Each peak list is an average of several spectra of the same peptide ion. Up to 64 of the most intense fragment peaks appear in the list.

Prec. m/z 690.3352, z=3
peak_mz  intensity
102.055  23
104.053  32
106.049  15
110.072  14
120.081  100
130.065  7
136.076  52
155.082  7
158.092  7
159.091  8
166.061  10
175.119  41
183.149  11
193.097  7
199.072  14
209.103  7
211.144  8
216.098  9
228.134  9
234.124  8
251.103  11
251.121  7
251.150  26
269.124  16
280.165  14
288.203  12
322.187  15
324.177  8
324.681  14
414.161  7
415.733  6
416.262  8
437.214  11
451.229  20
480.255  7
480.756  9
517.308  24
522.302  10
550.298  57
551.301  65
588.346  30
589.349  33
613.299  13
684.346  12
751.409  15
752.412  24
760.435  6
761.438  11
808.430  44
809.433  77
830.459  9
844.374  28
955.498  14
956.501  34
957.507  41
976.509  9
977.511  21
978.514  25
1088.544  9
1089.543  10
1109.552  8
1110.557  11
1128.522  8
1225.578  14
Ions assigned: y1 (175.119); y2 (322.187); y5 (684.346); y6 (844.374); y9 (1128.522); b2 (216.098); y1-NH3 (158.092); b2-NH3 (199.072); b4-H2O (414.161); int. PGN (269.124); F immonium (120.081); Y immonium (136.076); W immonium (159.091)
Top candidate: NTDTIWLPGNIC[+57.0215]AYQFR - strong
Modifications: carbamidomethylation on C12 | Chemical formula: C93H137N25O27S | Monoisotopic mass: 2067.9836 Da | Share of listed intensity explained: 26% | Backbone bonds with an ion: 6 of 16 | Residues the ladder does not order: N1-T2, D3-P8, G9-I11, A13-Q15

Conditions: The sample under study is from Escherichia coli. MS/MS fragmentation: HCD.